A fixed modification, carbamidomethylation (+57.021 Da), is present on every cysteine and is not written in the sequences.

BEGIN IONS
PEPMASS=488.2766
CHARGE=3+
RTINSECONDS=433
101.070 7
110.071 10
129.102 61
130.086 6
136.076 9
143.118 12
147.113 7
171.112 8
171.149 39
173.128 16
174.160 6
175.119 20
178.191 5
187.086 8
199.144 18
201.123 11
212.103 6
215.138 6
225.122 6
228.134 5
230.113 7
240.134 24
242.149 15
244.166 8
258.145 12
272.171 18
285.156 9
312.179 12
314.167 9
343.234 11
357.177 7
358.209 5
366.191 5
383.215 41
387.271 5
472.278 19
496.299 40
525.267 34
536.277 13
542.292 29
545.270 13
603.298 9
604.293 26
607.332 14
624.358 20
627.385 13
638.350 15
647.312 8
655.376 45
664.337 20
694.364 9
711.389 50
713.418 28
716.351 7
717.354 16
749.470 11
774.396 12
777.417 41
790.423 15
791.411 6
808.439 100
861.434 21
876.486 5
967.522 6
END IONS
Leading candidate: KEGLNLPSQLAHR
How sure: very high
Error: +1.9 ppm | Backbone bonds with an ion: 9 of 12 | Measured neutral mass: 1461.808 Da
Peak assignments:
mz,ion
101.070,immonium Q
110.071,immonium H
143.118,GL-CO internal
171.112,GL internal
175.119,y1
228.134,LN internal
240.134,b2-H2O
242.149,QL internal
258.145,b2
285.156,GLN internal
312.179,y2
366.191,y3-NH3
383.215,y3
496.299,y4
525.267,b5-NH3
542.292,b5
607.332,y5-NH3
624.358,y5
627.385,a6
638.350,b6-NH3
655.376,b6
694.364,y6-NH3
711.389,y6
790.423,y7-H2O
791.411,y7-NH3
808.439,y7
967.522,b9

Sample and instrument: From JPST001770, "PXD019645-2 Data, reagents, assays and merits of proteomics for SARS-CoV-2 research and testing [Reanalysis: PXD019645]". Enzymatic digestion was performed using trypsin. Which instrument? Orbitrap Fusion Lumos.